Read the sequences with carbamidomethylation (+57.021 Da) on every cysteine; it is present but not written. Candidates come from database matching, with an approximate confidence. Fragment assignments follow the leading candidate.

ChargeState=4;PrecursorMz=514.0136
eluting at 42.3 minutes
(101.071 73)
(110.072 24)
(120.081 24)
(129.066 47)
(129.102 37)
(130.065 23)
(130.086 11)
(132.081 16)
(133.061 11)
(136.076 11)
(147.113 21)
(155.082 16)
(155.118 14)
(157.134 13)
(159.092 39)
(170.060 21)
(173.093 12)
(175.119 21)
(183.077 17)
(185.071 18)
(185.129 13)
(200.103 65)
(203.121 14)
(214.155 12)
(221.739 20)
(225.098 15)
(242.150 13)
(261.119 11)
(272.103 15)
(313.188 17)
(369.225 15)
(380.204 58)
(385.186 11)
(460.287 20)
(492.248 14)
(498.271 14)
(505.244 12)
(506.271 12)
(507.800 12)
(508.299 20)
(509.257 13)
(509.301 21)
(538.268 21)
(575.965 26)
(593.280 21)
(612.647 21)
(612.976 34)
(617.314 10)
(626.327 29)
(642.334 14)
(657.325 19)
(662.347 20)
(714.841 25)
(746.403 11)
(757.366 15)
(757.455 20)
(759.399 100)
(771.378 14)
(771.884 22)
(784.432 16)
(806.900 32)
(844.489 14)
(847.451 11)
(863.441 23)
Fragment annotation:
175.12  y1
460.29  y4
662.35  y6
759.40  y7
380.20  y7²⁺
492.25  y9²⁺
593.28  y11²⁺
657.33  y12²⁺
714.84  y13²⁺
771.38  y14²⁺
806.90  y15²⁺
538.27  y15³⁺
863.44  y16²⁺
575.97  y16³⁺
642.33  y18³⁺
129.07  b2
200.10  b3
101.07  a2
157.13  internal-LA-CO
185.13  internal-LA
214.16  internal-QL-CO
225.10  internal-SH
242.15  internal-QL
313.19  internal-AQL
110.07  immonium H
771.88  y14²⁺ isotope
Interpretation: GAAQLALDKSDSHPSDALTR (confidence 99%)
Modified residues: none
Monoisotopic mass: 2052.0236 Da
Precursor error: +0.8 ppm
Matched intensity: 53%
Bonds covered: 13 of 19
From protein: Very long-chain specific acyl-CoA dehydrogenase, mitochondrial (ACADVL, P49748)
Species: Homo sapiens
Observed mass: 2052.025 Da

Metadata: The origin of the sample is Homo sapiens. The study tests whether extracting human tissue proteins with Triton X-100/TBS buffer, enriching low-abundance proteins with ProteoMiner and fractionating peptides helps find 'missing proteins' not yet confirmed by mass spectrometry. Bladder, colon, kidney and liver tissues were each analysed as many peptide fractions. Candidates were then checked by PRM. Recorded for this sample: material: bladder tissue; method: LC-MS/MS, Q Exactive HF. Peptides were fragmented with HCD.